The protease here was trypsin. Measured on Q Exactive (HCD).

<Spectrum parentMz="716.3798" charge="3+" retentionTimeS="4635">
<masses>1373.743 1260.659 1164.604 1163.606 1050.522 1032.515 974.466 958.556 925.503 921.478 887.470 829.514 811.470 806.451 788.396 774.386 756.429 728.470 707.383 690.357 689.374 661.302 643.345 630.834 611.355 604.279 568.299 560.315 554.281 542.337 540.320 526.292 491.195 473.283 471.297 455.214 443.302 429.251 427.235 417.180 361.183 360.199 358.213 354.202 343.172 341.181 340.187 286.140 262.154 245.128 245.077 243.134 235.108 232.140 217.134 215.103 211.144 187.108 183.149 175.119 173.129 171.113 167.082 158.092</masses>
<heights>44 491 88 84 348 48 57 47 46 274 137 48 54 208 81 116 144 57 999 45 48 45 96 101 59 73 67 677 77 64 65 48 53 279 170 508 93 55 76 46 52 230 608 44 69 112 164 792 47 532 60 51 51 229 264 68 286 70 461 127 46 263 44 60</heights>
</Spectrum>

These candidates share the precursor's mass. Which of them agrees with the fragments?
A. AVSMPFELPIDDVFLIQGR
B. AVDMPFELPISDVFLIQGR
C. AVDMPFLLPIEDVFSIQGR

(C)

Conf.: 0.99
Annotated peaks: 707.38 (y6); 286.14 (b3); 560.32 (y5); 358.21 (internal-PFL); 245.13 (internal-PF); 455.21 (internal-PIED); 1260.66 (y11); 183.15 (internal-LP-CO); 1050.52 (y9); 211.14 (internal-LP); 473.28 (y4); 921.48 (y8); 217.13 (internal-PF-CO); 171.11 (b2); 360.20 (y3); 232.14 (y2); 806.45 (y7); 471.30 (internal-PFLL); 340.19 (internal-PIE); 887.47 (b8); 175.12 (y1); 774.39 (b7); 630.83 (y11 2+); 1164.60 (y10 iso1); 1163.61 (y10); 554.28 (internal-PIEDV); 187.11 (internal-VD-CO); 343.17 (y3-NH3); 215.10 (internal-VD); 158.09 (y1-NH3); 245.08 (internal-ED); 491.20 (internal-DMPF); 243.13 (internal-IE); 235.11 (internal-FS); 1032.52 (y9-H2O); 689.37 (y6-H2O); 417.18 (b4); 690.36 (y6-NH3); 661.30 (b6); 1373.74 (y12)
Probably co-isolated: M[+15.9949]PLDPFVTGVIETGLNALLK [z=3] - 728.47 (y7); 829.51 (y8); 958.56 (y9); 974.47 (b9)